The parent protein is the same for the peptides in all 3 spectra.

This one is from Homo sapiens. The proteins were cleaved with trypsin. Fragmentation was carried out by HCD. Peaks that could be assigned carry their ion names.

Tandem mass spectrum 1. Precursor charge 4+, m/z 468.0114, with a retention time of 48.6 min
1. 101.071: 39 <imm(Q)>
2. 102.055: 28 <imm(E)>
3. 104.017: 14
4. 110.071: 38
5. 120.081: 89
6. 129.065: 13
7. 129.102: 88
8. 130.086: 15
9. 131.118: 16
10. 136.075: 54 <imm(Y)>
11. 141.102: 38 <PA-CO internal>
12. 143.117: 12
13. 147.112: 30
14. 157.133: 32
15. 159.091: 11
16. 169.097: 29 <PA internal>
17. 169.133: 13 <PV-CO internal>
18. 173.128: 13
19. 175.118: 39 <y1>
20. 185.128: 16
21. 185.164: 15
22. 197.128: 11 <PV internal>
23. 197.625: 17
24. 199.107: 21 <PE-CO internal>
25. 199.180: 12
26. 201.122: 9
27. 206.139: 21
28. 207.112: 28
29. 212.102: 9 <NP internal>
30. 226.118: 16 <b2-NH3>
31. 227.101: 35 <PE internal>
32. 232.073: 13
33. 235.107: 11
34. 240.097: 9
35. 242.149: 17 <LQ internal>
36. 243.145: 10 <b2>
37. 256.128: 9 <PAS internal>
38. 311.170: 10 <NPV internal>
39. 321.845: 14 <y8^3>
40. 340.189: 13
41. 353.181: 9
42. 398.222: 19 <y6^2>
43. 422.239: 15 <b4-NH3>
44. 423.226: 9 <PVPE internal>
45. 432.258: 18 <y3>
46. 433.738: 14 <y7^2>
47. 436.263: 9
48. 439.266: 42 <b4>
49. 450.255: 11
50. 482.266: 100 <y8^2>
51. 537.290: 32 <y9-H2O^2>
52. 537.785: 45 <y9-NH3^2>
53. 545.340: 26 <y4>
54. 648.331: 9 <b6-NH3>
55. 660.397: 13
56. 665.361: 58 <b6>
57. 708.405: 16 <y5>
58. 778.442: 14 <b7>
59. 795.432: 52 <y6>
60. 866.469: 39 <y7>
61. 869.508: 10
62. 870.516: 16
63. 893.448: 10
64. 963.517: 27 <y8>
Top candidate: KNPVPELQPASYLKER
Posterior probability: 0.99

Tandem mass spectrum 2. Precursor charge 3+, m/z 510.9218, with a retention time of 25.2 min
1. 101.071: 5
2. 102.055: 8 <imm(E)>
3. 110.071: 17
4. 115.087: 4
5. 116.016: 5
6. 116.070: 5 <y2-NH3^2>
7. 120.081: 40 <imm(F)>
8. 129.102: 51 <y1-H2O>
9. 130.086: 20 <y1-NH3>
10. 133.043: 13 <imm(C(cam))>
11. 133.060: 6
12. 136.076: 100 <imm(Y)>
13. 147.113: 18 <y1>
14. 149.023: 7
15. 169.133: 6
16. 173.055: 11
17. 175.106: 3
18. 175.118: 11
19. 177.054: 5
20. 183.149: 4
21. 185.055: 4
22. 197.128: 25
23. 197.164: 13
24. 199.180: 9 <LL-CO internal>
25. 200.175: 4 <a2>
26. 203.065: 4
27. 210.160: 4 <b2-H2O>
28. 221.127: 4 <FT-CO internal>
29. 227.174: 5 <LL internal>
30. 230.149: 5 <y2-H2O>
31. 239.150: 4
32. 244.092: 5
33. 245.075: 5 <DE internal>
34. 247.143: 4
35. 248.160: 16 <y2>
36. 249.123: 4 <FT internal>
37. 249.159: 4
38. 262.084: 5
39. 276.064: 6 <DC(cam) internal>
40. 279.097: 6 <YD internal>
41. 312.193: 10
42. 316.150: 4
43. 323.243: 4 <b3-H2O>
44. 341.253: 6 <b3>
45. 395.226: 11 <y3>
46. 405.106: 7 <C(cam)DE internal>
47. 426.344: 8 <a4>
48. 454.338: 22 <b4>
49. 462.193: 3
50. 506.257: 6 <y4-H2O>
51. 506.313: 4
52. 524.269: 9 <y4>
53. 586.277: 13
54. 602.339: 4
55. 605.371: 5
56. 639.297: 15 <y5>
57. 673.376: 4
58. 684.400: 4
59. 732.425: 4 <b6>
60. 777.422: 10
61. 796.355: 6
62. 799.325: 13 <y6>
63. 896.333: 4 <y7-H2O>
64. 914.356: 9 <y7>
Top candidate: KVLLYDC(cam)DEFTK
Posterior probability: 0.99

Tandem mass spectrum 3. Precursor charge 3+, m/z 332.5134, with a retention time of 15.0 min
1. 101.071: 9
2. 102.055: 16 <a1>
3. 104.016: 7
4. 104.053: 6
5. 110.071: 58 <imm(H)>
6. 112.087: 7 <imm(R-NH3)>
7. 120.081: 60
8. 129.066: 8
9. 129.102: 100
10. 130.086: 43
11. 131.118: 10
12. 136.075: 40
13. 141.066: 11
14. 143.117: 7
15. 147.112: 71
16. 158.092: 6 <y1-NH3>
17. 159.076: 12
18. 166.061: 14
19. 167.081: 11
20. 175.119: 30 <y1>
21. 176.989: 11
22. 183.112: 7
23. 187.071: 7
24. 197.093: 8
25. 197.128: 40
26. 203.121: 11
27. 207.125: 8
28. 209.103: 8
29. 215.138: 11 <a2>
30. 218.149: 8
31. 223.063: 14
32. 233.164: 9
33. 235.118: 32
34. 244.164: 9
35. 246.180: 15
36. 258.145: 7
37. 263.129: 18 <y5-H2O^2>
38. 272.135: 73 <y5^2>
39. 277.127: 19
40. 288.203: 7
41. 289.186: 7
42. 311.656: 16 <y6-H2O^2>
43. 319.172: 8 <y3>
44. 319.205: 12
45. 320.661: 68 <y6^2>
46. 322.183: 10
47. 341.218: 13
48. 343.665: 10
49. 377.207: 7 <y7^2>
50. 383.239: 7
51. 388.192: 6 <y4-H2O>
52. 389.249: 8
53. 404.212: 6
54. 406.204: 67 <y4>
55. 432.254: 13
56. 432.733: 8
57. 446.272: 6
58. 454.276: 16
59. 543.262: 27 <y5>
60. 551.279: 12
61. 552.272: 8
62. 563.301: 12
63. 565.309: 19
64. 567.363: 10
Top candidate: ELLPHSSGR
Posterior probability: 0.99

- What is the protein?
  EF-hand domain-containing family member C2 (EFHC2, Q5JST6).

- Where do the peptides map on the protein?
  ELLPHSSGR (264-272), KVLLYDCDEFTK (350-361), KNPVPELQPASYLKER (702-717).

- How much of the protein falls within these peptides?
  The sequence coverage is 37 of 749 residues, equal to 5%.